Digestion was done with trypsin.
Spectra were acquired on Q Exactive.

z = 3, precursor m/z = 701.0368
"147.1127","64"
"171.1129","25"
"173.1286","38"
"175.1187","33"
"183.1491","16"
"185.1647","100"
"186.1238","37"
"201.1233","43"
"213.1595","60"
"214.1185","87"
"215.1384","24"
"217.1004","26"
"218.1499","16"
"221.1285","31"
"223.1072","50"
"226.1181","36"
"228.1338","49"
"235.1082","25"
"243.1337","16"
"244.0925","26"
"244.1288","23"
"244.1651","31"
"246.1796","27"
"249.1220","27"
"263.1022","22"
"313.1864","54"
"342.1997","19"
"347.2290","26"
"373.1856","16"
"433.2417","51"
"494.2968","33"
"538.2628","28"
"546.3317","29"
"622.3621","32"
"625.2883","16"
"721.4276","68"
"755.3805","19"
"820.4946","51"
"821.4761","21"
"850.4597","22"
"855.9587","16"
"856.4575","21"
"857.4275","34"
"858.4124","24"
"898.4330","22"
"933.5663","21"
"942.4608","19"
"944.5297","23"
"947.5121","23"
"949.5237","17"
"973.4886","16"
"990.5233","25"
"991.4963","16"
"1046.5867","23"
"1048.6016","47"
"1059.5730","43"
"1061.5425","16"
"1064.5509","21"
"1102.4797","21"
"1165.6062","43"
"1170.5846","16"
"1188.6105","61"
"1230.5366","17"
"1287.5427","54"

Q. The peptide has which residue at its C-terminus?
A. K = lysine.

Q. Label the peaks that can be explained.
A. y1 +K 147.1127 | y2 +V 246.1796 | y3 +T 347.2290 | y4 +F 494.2968 | y5 +Q 622.3621 | y6 +V 721.4276 | y7 +V 820.4946 | y8 +L 933.5663 | y9 +D 1048.6016 | y15^2+ 855.9587 | b2 +FD 263.1022 | b4 +KF 538.2628 | b5 +S 625.2883 | b3-H2O 373.1856 | a2 235.1082 | y15^2+ iso1 856.4575

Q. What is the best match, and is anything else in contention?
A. FDKFSNEGKDLVVQFTVK
Posterior probability: 0.99

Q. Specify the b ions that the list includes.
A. b2, b4 and b5.

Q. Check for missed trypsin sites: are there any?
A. No cut occurred after K3 and K9, so the count is 2.

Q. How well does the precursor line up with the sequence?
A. Theoretical m/z = 701.0370, thus error = -0.3 ppm.

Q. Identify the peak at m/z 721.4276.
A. Assignment for m/z 721.4276: y6, i.e. the last 6 residues (VQFTVK), charge 1+.